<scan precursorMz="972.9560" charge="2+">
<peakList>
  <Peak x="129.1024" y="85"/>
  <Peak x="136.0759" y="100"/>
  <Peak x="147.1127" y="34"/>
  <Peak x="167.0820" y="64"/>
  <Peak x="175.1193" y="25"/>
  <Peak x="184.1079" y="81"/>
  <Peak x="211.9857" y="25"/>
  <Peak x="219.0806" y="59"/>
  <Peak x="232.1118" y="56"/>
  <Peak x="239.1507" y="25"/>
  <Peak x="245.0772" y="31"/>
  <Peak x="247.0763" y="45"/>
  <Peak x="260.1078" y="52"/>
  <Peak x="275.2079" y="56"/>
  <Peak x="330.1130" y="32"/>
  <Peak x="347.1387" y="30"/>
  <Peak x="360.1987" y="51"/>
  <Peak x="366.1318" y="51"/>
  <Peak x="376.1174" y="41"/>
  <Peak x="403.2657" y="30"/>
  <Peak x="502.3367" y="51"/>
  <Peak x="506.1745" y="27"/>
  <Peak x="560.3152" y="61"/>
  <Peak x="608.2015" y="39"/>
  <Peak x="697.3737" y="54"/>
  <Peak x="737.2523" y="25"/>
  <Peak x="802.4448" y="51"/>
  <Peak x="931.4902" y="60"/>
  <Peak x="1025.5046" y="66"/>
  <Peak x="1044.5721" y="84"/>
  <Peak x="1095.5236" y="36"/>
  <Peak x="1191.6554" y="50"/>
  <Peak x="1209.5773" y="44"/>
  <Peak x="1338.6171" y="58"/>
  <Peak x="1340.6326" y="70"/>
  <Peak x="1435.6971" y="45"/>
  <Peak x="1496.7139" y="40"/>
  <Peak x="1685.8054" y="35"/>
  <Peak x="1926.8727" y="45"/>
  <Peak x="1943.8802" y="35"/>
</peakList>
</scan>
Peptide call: QMSYDEFLENADVQKK
P(correct): 99%
PTMs: none; Calculated monoisotopic mass: 1943.8935 Da; Backbone bonds with an ion: 11 of 15; Measured neutral mass: 1943.897 Da
Fragment ions: y1 147.1127 | y2 275.2079 | y3 403.2657 | y4 502.3367 | y7 802.4448 | y8 931.4902 | y9 1044.5721 | y10 1191.6554 | y12 1435.6971 | y14 1685.8054 | b2 260.1078 | b3 347.1387 | y1-H2O 129.1024 | b3-NH3 330.1130 | b5-NH3 608.2015 | b6-NH3 737.2523 | a2 232.1118 | int MS 219.0806 | int DE 245.0772 | int SYD 366.1318 | imm Y 136.0759

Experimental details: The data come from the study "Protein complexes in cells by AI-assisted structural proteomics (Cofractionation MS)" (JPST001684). The biological material was derived from Bacillus subtilis subsp. subtilis str. 168. Recorded for this sample: strain: 168. enzyme=trypsin. Acquisition was done on Q Exactive.